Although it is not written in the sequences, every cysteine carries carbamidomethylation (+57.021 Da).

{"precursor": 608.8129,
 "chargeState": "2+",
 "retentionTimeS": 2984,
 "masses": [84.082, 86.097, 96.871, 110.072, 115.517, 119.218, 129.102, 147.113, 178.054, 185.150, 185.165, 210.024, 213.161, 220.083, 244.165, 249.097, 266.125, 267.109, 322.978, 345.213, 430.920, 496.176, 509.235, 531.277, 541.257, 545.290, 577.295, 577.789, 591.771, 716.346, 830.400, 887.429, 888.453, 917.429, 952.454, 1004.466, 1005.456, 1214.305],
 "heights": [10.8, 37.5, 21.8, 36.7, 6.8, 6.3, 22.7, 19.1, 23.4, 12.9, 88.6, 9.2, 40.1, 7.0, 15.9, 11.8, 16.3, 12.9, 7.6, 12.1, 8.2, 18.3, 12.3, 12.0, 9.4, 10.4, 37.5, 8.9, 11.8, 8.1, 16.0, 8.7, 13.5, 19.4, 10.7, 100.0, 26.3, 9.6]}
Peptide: VLSSNNAGETPK
Reliability: very strong
Modifications: none | Precursor error: +1.4 ppm | Share of listed intensity explained: 52% | Backbone bonds with an ion: 7 of 11 | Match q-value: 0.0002 | Species: Saccharomyces cerevisiae | Precursor neutral mass: 1215.611 Da | Order not shown by the fragments: V1-L2, N5-A7, G8-E9
Peak annotations: {"y1+": 147.113, "y2+": 244.165, "y3+": 345.213, "y5+": 531.277, "y8+": 830.400, "y9+": 917.429, "y10+": 1004.466, "b2+": 213.161, "y1-H2O+": 129.102, "a2+": 185.165, "immonium K-NH3": 84.082, "immonium L/I": 86.097}

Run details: The sample was sourced from Saccharomyces cerevisiae. Conditions of this sample: treatment: anti-FLAG pull-down (bait Xrn1-FLAG); extract: SDS-PAGE in-gel tryptic digest. Digestion of the proteins employed trypsin. Acquisition details: instrument Q Exactive, fragmentation HCD.